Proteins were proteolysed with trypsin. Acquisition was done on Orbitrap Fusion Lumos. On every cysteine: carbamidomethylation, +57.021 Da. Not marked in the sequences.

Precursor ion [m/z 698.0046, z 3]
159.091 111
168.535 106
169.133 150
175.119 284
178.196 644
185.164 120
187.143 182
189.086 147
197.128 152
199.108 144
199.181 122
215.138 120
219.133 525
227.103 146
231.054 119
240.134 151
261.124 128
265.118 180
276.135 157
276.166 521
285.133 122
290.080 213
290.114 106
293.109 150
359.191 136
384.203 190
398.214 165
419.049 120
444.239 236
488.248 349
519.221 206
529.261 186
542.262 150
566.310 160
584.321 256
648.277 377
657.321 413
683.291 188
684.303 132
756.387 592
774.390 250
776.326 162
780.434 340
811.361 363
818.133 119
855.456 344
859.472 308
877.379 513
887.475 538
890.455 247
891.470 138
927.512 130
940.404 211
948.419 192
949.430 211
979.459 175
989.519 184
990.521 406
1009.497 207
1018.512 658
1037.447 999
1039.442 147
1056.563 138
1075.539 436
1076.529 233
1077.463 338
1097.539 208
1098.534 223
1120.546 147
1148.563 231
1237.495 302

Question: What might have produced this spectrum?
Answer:
1) VHFVTPVFQPEGAGACYGR | 99%

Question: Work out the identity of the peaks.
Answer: y1 (175.119) | b3 (384.203) | y10++ (519.221) | b5-H2O (566.310) | b5 (584.321) | y12-NH3++ (648.277) | y6 (683.291) | b7 (780.434) | y8 (811.361) | b8 (927.512) | y9 (940.404) | y10 (1037.447)
Probably mixed in: HFIMQVVCEATQCPDTR, charge 3, m/z 697.98; its peaks: y2 (276.166) | b2 (285.133) | y4 (488.248) | b4 (529.261) | b5 (657.321) | b6 (756.387) | b7 (855.456) | y7 (877.379) | y8 (948.419) | y9 (1077.463) | y10 (1237.495)